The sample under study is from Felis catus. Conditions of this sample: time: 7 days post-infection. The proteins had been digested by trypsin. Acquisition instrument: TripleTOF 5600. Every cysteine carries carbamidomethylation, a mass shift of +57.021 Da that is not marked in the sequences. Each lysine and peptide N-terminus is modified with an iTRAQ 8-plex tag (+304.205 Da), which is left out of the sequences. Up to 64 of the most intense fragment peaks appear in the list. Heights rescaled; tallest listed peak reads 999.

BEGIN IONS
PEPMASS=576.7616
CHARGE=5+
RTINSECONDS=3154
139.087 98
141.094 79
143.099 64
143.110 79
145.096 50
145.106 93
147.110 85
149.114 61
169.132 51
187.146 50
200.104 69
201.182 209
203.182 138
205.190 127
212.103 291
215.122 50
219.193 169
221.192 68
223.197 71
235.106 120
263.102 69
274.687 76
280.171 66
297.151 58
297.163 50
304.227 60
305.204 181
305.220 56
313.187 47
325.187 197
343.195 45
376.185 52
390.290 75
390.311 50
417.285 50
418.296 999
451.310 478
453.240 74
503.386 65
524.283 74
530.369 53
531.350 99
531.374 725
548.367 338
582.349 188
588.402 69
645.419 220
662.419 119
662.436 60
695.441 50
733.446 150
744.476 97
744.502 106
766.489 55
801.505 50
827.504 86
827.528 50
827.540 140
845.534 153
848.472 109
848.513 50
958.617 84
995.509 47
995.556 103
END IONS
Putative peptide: LLGGVTIAQGGVLPNIQAVLLPK
Confidence: 0.90
PTMs: only the fixed ones; Explained intensity: 50%; Bond coverage: 9 of 22; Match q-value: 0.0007; Measured neutral mass: 2878.772 Da
Fragment matches:
212.103 → int(PN)
274.687 → y2++
313.187 → int(IAQ)
325.187 → int(LPN)
418.296 → b1
451.310 → y1
453.240 → int(PNIQ)
503.386 → a2
524.283 → int(PNIQA)
531.374 → b2
548.367 → y2
588.402 → b3
645.419 → b4
744.476 → b5
827.528 → b6-H2O
845.534 → b6
958.617 → b7